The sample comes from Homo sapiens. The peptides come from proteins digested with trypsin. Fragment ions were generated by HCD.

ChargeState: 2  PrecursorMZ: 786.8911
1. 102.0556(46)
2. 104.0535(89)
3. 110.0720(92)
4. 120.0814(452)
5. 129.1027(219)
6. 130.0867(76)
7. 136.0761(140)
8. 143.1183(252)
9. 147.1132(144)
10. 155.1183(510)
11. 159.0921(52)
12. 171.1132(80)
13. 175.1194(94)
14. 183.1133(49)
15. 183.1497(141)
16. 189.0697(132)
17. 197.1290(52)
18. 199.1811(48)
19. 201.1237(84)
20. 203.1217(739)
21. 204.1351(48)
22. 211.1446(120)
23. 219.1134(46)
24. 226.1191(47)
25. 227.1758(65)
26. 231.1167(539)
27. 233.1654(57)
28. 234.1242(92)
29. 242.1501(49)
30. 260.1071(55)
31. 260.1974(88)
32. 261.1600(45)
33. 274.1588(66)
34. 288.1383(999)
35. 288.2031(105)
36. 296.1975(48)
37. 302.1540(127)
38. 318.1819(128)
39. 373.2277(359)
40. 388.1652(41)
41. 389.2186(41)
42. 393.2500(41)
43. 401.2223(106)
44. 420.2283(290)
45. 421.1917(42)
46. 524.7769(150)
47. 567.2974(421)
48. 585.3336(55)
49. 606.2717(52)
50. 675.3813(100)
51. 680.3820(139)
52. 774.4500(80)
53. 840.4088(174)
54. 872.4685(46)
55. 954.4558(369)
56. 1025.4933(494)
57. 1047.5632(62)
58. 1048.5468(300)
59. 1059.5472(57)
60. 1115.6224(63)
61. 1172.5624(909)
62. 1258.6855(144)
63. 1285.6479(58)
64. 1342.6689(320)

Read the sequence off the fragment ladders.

Precursor record: m/z 786.8911 | charge 2+ | neutral mass 1571.768 Da.

Here is the y series, read from the C-terminus and starting from water plus a proton (19.018):
y1 147.1132: +128.0954 = K
y2 260.1974: +113.0842 = L/I
y3 420.2283: +160.0309 = C(+57.02)
y4 567.2974: +147.0691 = F
y5 680.3820: +113.0846 = L/I
y6 840.4088: +160.0268 = C(+57.02)
y7 954.4558: +114.0470 = N
y8 1025.4933: +71.0375 = A
y9 1172.5624: +147.0691 = F
y10 1285.6479: +113.0855 = L/I
y11 1342.6689: +57.0210 = G
The gap from the last y ion to the whole peptide (MH+) is 230.11, which corresponds to a gap that fits E + T, or M + V (order open)

b series | from N-terminus | start H+ (1.007):
b2 231.1167: +230.1094 = a gap that fits E + T, or M + V (order open)
b3 288.1383: +57.0216 = G
b4 401.2223: +113.0840 = L/I

What the steps support is <230.1094>GLFANC[Carbamidomethyl]LFC[Carbamidomethyl]LK; they leave the rest open. Leu and Ile weigh the same, so both are written L.

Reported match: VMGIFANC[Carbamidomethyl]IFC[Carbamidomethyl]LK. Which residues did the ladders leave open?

VM weighs 230.109, for the gap of 230.1094.
Peptide mass: 1571.766 Da (calculated).

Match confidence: very strong, 99%
Labelled peaks:
104.0535: imm(M)
120.0814: imm(F)
129.1027: y1-H2O
130.0867: y1-NH3
143.1183: int GI-CO
147.1132: y1
171.1132: int GI
189.0697: int MG
203.1217: a2
219.1134: int FA
231.1167: b2
233.1654: int IF-CO
260.1974: y2
261.1600: int IF
288.1383: b3
302.1540: int MGI
318.1819: int GIF
373.2277: a4
388.1652: int NC[Carbamidomethyl]I
389.2186: int GIFA
401.2223: b4
420.2283: y3
421.1917: int C[Carbamidomethyl]IF
567.2974: y4
680.3820: y5
840.4088: y6
954.4558: y7
1025.4933: y8
1172.5624: y9
1285.6479: y10
1342.6689: y11